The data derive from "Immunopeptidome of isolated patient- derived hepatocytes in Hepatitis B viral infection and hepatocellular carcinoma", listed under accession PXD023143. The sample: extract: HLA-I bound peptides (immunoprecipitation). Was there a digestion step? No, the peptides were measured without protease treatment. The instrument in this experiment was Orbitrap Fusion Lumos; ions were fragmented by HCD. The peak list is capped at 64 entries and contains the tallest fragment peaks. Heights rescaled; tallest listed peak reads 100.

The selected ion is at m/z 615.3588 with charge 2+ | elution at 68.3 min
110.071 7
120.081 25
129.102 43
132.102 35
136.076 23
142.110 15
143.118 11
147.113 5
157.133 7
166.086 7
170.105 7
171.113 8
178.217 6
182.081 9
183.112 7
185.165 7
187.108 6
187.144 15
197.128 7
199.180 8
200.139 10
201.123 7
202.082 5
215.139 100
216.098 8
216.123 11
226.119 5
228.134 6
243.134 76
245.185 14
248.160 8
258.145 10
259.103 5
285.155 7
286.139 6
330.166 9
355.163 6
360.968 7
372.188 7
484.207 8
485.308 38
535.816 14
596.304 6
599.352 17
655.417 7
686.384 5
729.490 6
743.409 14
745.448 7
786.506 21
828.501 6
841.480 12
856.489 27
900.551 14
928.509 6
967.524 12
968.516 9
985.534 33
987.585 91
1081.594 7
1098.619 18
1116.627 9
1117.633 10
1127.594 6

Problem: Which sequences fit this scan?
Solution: LESNGIKVSGLL
Reliability: 0.99
Lower-ranked matches: none in contention

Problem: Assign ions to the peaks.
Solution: 215.139 is a2 | 987.585 is y10 | 243.134 is b2 | 132.102 is y1 | 985.534 is b10 | 786.506 is y8 | 1098.619 is b11 | 900.551 is y9 | 245.185 is y2 | 967.524 is b10-H2O | 841.480 is b8 | 143.118 is internal-GI-CO | 1117.633 is y11 isotope | 258.145 is internal-SGL | 968.516 is b10-NH3 | 330.166 is b3 | 1116.627 is y11 | 171.113 is internal-GI | 484.207 is b5-NH3 | 1081.594 is b11-NH3 | 372.188 is internal-SNGI | 285.155 is internal-NGI | 596.304 is b6-H2O | 928.509 is b9 | 729.490 is y7 | 187.108 is internal-VS | 202.082 is internal-SN | 259.103 is internal-SNG

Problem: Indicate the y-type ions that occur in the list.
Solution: y1, y2, y7, y8, y9, y10 and y11.

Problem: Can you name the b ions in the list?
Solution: b2, b3, b8, b9, b10 and b11.

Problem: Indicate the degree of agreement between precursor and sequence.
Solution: Referenced to the computed m/z of 615.3586, the error is +0.3 ppm.